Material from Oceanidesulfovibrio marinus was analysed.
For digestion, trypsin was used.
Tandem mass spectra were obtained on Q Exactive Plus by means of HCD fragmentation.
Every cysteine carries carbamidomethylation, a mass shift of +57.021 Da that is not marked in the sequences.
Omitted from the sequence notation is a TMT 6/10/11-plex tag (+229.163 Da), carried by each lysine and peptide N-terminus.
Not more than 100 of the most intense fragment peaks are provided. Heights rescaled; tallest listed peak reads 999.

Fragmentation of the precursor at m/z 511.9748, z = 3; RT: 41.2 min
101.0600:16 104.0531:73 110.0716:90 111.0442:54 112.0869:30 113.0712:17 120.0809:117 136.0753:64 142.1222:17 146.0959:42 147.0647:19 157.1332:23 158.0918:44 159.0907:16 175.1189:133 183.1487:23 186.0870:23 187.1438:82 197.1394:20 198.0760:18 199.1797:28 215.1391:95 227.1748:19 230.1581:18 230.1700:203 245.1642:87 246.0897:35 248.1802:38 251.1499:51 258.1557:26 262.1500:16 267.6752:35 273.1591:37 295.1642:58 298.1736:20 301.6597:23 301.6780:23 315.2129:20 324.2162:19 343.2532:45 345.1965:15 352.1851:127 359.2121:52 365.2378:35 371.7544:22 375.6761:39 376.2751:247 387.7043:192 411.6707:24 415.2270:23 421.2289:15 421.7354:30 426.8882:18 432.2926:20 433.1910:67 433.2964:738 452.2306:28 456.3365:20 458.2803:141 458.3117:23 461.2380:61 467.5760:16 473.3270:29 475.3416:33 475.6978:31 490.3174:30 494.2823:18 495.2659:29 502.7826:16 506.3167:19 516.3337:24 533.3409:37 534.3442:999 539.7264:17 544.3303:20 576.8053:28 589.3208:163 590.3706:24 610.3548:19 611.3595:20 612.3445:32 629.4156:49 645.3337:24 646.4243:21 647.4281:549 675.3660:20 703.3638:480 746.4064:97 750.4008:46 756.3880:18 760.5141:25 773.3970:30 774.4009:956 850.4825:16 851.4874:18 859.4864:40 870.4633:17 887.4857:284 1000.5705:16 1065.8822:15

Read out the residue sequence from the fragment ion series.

Precursor record: m/z 511.9748 | charge 3+ | neutral mass 1532.903 Da.

y series, reading in from the C-terminus, initial value water plus a proton (19.018):
y1 376.2751: +357.2573 = K(+229.16)
y2 433.2964: +57.0213 = G
y3 534.3442: +101.0478 = T
y4 647.4281: +113.0839 = L/I
y5 760.5141: +113.0860 = L/I
Mass difference, last y ion to MH+: 773.40 = residues left unassigned

b series from the N-terminal end, starting value H+ (1.007):
b1 359.2121: +358.2048 = E with the terminal +229.16
b2 458.2803: +99.0682 = V
b3 589.3208: +131.0405 = M
b4 703.3638: +114.0430 = N
b5 774.4009: +71.0371 = A
b6 887.4857: +113.0848 = L/I
b7 1000.5705: +113.0848 = L/I
From the final b ion to the whole peptide (MH+ minus water): 515.33 = residues left unassigned

EVMNAIITGK is the matched peptide, and its calculated mass is 1532.900 Da. Note that the steps do not separate L from I.

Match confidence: secure, 99%
Ions assigned: {"104.0531": "immonium M", "158.0918": "internal NA-CO", "186.0870": "internal NA", "187.1438": "internal IT-CO", "199.1797": "internal II-CO", "215.1391": "internal IT", "227.1748": "internal II", "230.1700": "tag ion", "246.0897": "internal MN", "267.6752": "y3++", "315.2129": "y4-H2O++", "324.2162": "y4++", "359.2121": "b1+", "371.7544": "y5-H2O++", "376.2751": "y1+", "433.2964": "y2+", "458.2803": "b2+", "516.3337": "y3-H2O+", "534.3442": "y3+", "589.3208": "b3+", "629.4156": "y4-H2O+", "647.4281": "y4+", "675.3660": "a4+", "703.3638": "b4+", "746.4064": "a5+", "756.3880": "b5-H2O+", "760.5141": "y5+", "774.4009": "b5+", "859.4864": "a6+", "870.4633": "b6-NH3+", "887.4857": "b6+", "1000.5705": "b7+"}